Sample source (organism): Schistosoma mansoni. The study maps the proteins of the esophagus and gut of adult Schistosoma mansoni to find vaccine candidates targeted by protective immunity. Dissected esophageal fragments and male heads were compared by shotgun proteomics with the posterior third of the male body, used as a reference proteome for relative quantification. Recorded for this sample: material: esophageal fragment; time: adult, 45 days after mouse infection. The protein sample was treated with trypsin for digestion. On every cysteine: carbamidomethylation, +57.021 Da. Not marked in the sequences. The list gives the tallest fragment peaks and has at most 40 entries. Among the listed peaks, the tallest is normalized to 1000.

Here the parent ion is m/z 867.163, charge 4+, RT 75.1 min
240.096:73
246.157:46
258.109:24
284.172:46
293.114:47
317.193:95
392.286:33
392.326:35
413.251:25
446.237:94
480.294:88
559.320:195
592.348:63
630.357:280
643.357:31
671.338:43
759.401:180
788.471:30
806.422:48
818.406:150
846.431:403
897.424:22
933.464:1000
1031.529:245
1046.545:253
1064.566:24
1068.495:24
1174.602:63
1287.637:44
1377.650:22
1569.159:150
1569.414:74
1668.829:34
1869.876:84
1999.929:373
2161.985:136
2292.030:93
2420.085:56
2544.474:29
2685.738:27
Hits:
* KANVEEFPLCVHMISDEYEQLSSEALEAAR - secure
Mods: only the fixed ones
Explained intensity: 78%
Residues the ladder does not order: K1-V4, P8-V11, H12-I14, S15-E17, Y18-E19, A29-R30
Ion assignments:
240.096,internal EQ-H2O
246.157,y2
258.109,internal EQ
293.114,internal EY
317.193,y3
413.251,b4
446.237,y4
559.320,y5
630.357,y6
671.338,b6
759.401,y7
818.406,b7
846.431,y8
933.464,y9
1046.545,y10
1174.602,y11
1287.637,b11
1668.829,b14
1999.929,b17
2161.985,y19-NH3
2292.030,b19
2420.085,b20